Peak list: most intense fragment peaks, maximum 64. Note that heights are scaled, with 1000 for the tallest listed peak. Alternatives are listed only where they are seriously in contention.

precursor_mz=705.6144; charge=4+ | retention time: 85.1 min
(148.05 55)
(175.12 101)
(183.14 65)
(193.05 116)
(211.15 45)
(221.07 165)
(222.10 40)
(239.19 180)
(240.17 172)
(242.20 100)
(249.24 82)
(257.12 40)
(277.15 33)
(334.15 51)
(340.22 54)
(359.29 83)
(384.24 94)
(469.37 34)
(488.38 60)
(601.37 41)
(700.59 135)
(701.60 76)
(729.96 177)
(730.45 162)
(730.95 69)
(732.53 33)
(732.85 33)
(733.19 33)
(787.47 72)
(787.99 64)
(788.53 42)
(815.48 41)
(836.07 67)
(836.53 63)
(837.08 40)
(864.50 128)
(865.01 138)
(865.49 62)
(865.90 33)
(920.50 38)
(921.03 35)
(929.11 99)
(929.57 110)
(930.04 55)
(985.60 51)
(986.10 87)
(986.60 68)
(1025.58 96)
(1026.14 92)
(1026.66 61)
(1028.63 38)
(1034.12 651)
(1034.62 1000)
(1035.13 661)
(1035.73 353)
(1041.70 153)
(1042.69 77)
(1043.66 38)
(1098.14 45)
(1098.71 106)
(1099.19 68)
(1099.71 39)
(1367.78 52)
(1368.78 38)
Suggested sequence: YGYLQKPLEGPDNFRPEDVIEALR (confident, 99%)
Calculated mass: 2818.4290 Da; Observed mass: 2818.428 Da
Matched peaks:
ion	m/z
y1	175.12
y3	359.29
y4	488.38
y5	601.37
y6	700.59
y7	815.48
y9	1041.70
y13++	787.47
y14++	836.07
y15++	864.50
y16++	929.11
y17++	985.60
y18++	1034.12
y19++	1098.14
b2	221.07
b3	384.24
b4++	249.24
a2 or b3++	193.05
y6 isotope	701.60
y9 isotope	1042.69

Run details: Proteolysis was carried out with trypsin. Fragmentation = HCD. Fragments were measured at unit resolution, so match them within 0.5 m/z.